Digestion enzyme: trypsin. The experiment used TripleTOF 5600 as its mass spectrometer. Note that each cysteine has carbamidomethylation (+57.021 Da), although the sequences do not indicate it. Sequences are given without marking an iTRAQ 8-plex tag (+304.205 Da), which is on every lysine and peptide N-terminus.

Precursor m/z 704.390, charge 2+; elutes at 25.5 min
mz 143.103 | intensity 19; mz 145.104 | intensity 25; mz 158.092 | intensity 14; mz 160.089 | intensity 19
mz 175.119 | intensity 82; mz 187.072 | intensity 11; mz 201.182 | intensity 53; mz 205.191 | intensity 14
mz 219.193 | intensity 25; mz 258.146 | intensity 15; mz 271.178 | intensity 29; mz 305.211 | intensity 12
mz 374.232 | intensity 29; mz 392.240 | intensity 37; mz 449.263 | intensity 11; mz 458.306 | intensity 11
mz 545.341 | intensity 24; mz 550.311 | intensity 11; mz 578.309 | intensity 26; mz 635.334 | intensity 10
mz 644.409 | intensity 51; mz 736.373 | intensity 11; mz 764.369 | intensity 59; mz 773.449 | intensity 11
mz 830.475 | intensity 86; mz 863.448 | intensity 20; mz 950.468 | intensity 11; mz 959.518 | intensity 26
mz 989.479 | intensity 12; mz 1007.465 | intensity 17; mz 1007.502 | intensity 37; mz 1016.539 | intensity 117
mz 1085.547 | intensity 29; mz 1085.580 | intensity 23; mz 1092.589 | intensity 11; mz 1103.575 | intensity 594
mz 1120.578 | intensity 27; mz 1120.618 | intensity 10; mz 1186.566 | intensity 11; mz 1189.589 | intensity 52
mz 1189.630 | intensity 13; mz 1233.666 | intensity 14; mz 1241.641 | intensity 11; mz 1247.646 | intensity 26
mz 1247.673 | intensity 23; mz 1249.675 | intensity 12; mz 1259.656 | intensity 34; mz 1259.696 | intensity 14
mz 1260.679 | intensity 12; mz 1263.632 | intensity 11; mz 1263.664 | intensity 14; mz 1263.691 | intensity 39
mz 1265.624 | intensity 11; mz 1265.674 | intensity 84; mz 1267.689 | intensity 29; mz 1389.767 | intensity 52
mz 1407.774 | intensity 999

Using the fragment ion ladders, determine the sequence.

Since the precursor at m/z 704.390 has charge 2+, its neutral mass is 1406.765 Da.

Beginning at water plus a proton (19.018), read the y ions from the C-terminus:
y1 175.119: +156.101 = R
y ion 458.306: +283.187 = a gap of unknown composition
y ion 545.341: +87.035 = S
y ion 644.409: +99.068 = V
y ion 773.449: +129.040 = E
y ion 830.475: +57.026 = G
y ion 959.518: +129.043 = E
y ion 1016.539: +57.021 = G
How far from the last y ion to MH+? 391.23 = S with the terminal +304.21

Here is the b series, read from the N-terminus and starting from a proton (1.007):
b1 392.240: +391.233 = S with the terminal +304.21
b2 449.263: +57.023 = G
b3 578.309: +129.046 = E
b4 635.334: +57.025 = G
b5 764.369: +129.035 = E
b6 863.448: +99.079 = V
b7 950.468: +87.020 = S
b8 1007.502: +57.034 = G
b9 1120.578: +113.076 = L/I
b10 1233.666: +113.088 = L/I
Last b ion to MH+ minus water: 156.10 = R

This spectrum was matched to SGEGEVSGLLR, which has a computed mass of 1406.767 Da. These steps cannot tell L from I.

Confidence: confident, 99%
Peak assignments: 1407.774 -> p, 1016.539 -> y10, 830.475 -> y8, 175.119 -> y1, 764.369 -> b5, 644.409 -> y6, 392.240 -> b1, 1007.502 -> b8, 271.178 -> y2-NH3, 1120.578 -> b9, 578.309 -> b3, 959.518 -> y9, 545.341 -> y5, 863.448 -> b6, 258.146 -> int SGL, 158.092 -> y1-NH3, 1233.666 -> b10, 305.211 -> intact tag, 989.479 -> b8-H2O, 458.306 -> y4, 449.263 -> b2, 736.373 -> a5, 550.311 -> a3, 773.449 -> y7, 950.468 -> b7, 1092.589 -> a9, 635.334 -> b4